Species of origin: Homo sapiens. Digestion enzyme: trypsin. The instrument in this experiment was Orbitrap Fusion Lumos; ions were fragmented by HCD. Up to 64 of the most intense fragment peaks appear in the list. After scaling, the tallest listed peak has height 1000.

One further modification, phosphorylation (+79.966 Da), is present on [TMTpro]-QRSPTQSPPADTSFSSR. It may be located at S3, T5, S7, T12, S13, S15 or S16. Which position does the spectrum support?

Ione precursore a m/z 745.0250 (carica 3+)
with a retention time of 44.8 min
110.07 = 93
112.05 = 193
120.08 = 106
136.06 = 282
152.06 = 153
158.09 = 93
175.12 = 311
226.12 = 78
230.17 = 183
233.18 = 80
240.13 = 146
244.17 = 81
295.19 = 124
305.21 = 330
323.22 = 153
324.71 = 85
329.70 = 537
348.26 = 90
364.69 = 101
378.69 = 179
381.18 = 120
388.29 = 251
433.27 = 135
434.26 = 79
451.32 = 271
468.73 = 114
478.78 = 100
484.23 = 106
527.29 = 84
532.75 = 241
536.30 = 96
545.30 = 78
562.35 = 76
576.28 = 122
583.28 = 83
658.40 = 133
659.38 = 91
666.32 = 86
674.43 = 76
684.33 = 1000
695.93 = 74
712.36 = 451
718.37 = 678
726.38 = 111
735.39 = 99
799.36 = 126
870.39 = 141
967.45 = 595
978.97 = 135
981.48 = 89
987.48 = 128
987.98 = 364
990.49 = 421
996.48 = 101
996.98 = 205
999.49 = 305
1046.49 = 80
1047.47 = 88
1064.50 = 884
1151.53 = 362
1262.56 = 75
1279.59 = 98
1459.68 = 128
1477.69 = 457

b_3^2 at 378.69 and y_14 at 1477.69: consistent with S3, not with T5. With the modification on S3 there is a fit to b_3^2 at 378.69, y_12 at 1279.59 and y_14 at 1477.69; with it on S7 there is not. y_6 at 684.33, y_9 at 967.45 and y_10 at 1064.50 can be explained by S3 but not by T12. Position of the modification: S3. Written out: [TMTpro]-QRS[Phospho]PTQSPPADTSFSSR.

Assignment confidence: 99%
Fragment ions: [(175.12, "y_1"), (583.28, "y_5"), (684.33, "y_6"), (799.36, "y_7"), (870.39, "y_8"), (967.45, "y_9"), (484.23, "y_9^2"), (1064.50, "y_10"), (532.75, "y_10^2"), (1151.53, "y_11"), (1279.59, "y_12"), (1477.69, "y_14"), (433.27, "b_1"), (295.19, "b_2^2"), (378.69, "b_3^2"), (158.09, "y_1-NH3"), (666.32, "y_6-H2O"), (1046.49, "y_10-H2O"), (1047.47, "y_10-NH3"), (1262.56, "y_12-NH3"), (1459.68, "y_14-H2O"), (658.40, "b_3-H3PO4"), (329.70, "b_3-H3PO4^2"), (468.73, "b_5-H2O^2"), (536.30, "b_7-H3PO4^2"), (726.38, "b_11-H3PO4^2"), (712.36, "prec-H3PO4^3"), (381.18, "int(PPAD)"), (120.08, "Imm-F"), (305.21, "cleaved tag")]